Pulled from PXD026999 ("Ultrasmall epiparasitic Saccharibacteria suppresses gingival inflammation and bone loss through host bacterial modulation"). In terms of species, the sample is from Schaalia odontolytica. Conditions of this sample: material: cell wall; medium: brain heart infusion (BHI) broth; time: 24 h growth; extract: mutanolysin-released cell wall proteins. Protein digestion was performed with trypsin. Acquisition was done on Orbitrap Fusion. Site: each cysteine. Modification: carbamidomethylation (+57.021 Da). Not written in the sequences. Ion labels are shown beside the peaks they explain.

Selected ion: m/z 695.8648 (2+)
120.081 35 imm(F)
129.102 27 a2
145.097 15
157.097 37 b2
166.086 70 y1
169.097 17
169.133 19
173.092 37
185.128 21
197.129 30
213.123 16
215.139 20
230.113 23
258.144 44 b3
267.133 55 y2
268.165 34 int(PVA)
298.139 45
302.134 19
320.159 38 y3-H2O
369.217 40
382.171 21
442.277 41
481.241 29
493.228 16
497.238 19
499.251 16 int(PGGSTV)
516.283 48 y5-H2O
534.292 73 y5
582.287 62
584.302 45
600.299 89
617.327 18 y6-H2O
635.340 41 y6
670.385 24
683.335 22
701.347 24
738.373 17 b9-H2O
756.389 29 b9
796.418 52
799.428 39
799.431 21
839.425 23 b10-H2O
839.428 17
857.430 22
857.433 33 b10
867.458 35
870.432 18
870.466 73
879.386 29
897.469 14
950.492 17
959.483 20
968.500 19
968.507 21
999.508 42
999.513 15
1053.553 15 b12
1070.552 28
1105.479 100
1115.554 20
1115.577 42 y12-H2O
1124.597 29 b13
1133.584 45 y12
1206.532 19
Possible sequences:
1) GVTPGGSTVTPVATF (confident, 98%)
Modified residues: none | Elemental formula: C62H99N15O21 | Precursor mass error: +0.8 ppm | Matched intensity: 37% | Cleavages seen: 7 of 14